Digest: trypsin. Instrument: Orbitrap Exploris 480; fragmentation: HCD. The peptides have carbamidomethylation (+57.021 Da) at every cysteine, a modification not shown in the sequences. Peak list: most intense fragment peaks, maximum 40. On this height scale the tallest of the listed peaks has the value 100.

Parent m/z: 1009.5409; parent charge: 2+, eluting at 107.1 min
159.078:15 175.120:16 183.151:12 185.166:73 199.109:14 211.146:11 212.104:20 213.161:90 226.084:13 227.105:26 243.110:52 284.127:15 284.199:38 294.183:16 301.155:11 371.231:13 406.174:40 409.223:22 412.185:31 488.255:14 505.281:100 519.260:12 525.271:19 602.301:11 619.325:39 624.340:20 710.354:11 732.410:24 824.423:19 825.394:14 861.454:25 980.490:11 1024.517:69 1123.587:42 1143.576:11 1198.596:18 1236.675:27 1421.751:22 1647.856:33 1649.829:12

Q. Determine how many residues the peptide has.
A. A total of 18 residues.

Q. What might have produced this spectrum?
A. VLASPEGQLVYELNPNFK (99%)

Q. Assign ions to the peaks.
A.
y4: 505.281
b2: 213.161
a2: 185.166
y8: 1024.517
y9: 1123.587
y5: 619.325
b3: 284.199
y14: 1647.856
PEGQ internal: 412.185
y10: 1236.675
PE internal: 227.105
y7: 861.454
y6: 732.410
y12: 1421.751
PEGQLV internal: 624.340
NP internal: 212.104
y14^2: 824.423
PEGQL internal: 525.271
y2: 294.183
PEG internal: 284.127
AS internal: 159.078
y4-NH3: 488.255
PE-CO internal: 199.109
b4: 371.231
y5-NH3: 602.301

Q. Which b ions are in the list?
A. b2, b3 and b4.

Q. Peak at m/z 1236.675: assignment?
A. m/z 1236.675 is labelled y10, which refers to the last 10 residues (LVYELNPNFK), charge 1+.

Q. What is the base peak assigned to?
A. Ion: y4. m/z: 505.281. Corresponds to the last 4 residues (PNFK), charge 1+.

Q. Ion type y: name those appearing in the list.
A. y2, y4, y5, y6, y7, y8, y9, y10, y12 and y14.